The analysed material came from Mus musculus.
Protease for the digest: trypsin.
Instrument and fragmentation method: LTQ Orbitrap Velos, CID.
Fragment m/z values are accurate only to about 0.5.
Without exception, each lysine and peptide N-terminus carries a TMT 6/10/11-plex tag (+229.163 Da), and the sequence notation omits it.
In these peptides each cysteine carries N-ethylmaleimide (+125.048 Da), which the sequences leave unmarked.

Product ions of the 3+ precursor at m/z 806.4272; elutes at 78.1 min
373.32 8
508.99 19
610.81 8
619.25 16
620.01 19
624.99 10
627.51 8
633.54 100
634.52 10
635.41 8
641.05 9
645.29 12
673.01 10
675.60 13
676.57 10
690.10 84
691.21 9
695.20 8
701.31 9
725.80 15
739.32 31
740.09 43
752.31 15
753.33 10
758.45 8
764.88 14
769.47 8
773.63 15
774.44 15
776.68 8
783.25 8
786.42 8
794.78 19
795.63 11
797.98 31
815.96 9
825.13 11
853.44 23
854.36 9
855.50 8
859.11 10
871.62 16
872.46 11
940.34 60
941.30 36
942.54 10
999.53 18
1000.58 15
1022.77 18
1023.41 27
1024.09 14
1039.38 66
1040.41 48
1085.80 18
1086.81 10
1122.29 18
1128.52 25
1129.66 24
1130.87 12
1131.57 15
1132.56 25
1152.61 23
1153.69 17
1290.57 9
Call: LAWTGIQEHLVSTGFNQMR (confidence 99%)
PTMs: only the fixed ones | Formula: C105[13C]4H170N29[15N]O30S | Error: +3.0 ppm | Matched intensity: 52% | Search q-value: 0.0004 | Species: Mus musculus | Neutral mass: 2416.260 Da | Residues the ladder does not order: L1-T4, F15-M18
Ions assigned: 695.20 = y5; 752.31 = y6; 940.34 = y8; 1039.38 = y9; 1152.61 = y10; 645.29 = y11++; 859.11 = y15++; 701.31 = b4; 758.45 = b5; 871.62 = b6; 999.53 = b7; 1128.52 = b8; 633.54 = b9++; 690.10 = b10++; 739.32 = b11++; 783.25 = b12++; 1122.29 = b18++; 853.44 = y7 or b6-H2O; 872.46 = b6 iso1; 941.30 = y8 iso1; 1040.41 = y9 iso1; 1153.69 = y10 iso1